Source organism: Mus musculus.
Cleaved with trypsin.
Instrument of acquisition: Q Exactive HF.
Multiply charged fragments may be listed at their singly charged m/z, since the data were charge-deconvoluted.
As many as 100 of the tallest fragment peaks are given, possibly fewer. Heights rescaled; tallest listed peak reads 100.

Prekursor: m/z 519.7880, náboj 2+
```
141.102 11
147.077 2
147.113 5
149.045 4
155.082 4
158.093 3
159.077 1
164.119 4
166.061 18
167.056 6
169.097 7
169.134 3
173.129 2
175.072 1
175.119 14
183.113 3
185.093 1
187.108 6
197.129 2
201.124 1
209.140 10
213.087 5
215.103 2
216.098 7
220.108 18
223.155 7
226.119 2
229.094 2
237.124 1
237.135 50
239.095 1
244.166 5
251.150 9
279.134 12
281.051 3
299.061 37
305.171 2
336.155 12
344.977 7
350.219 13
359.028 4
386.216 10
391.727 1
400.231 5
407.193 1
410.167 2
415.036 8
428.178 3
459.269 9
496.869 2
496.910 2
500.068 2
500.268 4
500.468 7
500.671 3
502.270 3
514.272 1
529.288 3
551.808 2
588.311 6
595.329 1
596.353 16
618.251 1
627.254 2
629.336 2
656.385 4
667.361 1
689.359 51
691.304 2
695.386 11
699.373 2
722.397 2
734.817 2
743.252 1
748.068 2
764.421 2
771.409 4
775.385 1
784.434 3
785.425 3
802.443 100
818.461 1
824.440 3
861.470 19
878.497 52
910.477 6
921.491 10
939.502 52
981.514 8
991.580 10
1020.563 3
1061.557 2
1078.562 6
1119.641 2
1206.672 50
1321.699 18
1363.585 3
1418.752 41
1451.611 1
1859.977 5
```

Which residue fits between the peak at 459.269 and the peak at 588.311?
Measured gap 129.042 versus residue mass 129.043: a match to glutamate (E).

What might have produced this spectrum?
VHLTENGLR
Posterior probability: 0.99

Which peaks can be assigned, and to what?
m/z 158.093: y1-NH3
m/z 175.119: y1
m/z 209.140: a2
m/z 237.135: b2
m/z 350.219: b3
m/z 459.269: y4
m/z 588.311: y5
m/z 689.359: y6
m/z 784.434: y7-H2O
m/z 802.443: y7
m/z 921.491: y8-H2O
m/z 939.502: y8

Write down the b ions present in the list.
b2 and b3.

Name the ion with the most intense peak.
The signal at m/z 802.443 is annotated y7: the last 7 residues (LTENGLR), charge 1+.

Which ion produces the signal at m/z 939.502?
mz=939.502; ion=y8; description=the last 8 residues (HLTENGLR), charge 1+

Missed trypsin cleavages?
Count: 0.